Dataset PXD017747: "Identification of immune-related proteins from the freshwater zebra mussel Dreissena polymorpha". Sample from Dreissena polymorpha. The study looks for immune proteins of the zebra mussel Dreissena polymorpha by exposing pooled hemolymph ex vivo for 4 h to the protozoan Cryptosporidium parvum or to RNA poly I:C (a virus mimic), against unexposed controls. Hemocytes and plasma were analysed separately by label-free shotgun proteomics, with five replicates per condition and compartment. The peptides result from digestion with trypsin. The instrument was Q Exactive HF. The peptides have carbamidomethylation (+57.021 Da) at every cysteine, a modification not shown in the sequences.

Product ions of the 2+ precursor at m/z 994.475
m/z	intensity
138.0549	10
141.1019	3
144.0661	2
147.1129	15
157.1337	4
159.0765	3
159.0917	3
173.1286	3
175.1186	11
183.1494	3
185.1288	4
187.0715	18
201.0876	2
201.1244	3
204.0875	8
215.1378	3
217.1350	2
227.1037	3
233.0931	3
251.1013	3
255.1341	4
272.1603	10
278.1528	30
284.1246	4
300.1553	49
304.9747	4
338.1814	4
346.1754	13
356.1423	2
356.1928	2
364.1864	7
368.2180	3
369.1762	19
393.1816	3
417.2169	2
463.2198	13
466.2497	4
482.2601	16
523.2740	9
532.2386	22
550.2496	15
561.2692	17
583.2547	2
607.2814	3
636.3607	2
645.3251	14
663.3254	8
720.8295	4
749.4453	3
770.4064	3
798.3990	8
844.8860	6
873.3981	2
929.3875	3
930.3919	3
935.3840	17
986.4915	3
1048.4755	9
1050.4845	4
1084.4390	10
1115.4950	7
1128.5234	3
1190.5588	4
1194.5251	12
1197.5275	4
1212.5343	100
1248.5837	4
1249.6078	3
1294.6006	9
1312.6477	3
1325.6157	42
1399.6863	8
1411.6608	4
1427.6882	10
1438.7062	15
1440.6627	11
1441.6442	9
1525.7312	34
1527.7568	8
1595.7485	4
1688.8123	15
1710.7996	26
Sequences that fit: not identified